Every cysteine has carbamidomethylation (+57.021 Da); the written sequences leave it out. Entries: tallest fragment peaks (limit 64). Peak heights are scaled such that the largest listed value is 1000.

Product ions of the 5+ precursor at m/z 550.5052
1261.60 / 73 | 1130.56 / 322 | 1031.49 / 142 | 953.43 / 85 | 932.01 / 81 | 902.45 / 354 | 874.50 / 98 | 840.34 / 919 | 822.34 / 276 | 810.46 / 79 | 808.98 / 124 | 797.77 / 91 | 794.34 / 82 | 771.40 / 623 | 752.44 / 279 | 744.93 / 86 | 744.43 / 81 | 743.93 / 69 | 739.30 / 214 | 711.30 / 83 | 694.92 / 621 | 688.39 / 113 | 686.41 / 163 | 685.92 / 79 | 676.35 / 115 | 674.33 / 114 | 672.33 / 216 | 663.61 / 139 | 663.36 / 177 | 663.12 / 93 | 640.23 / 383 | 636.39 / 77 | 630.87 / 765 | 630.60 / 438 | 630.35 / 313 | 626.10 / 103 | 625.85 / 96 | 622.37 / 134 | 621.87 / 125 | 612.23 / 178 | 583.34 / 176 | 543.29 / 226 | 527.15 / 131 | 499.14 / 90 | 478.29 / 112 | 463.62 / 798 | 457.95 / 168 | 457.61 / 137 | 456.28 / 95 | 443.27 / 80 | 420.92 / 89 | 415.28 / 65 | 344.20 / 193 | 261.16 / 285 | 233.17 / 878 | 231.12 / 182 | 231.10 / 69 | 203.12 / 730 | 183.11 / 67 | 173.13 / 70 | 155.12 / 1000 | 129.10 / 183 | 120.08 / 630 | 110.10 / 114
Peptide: VMVSRAEIDMLDIRAHFKRLYGK (90%)
Modified residues: none
Elemental formula: C122H202N36O32S2
Precursor error: +6.1 ppm
Explained intensity: 30%
From protein: Annexin A4 (ANXA4, P09525)
Protein positions: 271-293
Organism: Homo sapiens
Marked peaks: y11+++ 463.62, a2 203.12, imm(F) 120.08, y11++ 694.92, y12++ 752.44, y1-H2O 129.10, b2 231.12, y14+++ 583.34, y11-NH3++ 686.41, y13++ 808.98, internal IRAH 478.29, y14++ 874.50, y7++ 456.28, y12-NH3++ M+2 744.93, y15++ 932.01, y12-NH3++ M+1 744.43, y5 636.39, y12-NH3++ 743.93

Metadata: This sample is of Homo sapiens origin. Proteolysis was carried out with trypsin. Fragmentation | HCD.